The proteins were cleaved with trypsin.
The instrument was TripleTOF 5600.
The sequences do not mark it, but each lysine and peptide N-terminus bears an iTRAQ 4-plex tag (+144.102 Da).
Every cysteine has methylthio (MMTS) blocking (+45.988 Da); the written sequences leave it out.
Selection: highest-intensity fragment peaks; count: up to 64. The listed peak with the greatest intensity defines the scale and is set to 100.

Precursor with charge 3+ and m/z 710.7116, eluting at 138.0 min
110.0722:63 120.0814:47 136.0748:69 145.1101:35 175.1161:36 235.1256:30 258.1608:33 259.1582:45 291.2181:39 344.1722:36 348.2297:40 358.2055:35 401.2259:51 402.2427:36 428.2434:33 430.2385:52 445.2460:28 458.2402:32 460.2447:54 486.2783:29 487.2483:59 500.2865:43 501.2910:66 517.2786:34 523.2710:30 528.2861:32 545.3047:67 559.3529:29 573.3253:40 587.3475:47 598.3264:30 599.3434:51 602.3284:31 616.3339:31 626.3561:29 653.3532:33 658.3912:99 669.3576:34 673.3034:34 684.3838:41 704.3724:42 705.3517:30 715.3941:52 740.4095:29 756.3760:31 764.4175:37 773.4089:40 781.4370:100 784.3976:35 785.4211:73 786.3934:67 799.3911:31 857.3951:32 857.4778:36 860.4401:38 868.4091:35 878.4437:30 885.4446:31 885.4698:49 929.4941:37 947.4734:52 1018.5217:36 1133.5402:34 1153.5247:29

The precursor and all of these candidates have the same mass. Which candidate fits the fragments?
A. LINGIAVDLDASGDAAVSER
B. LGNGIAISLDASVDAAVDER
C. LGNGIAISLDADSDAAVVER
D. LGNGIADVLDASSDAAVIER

Select D (LGNGIADVLDASSDAAVIER). Looking at matched b and y ions, we get 1 for A, 2 for B, 3 for C and 10 for D.

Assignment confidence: very strong
Fragment matches:
* 175.12 = y1
* 587.35 = y5
* 658.39 = y6
* 773.41 = y7
* 860.44 = y8
* 947.47 = y9
* 1018.52 = y10
* 1133.54 = y11
* 486.28 = b4
* 785.42 = b7
* 756.38 = y7-NH3
* 145.11 = cleaved tag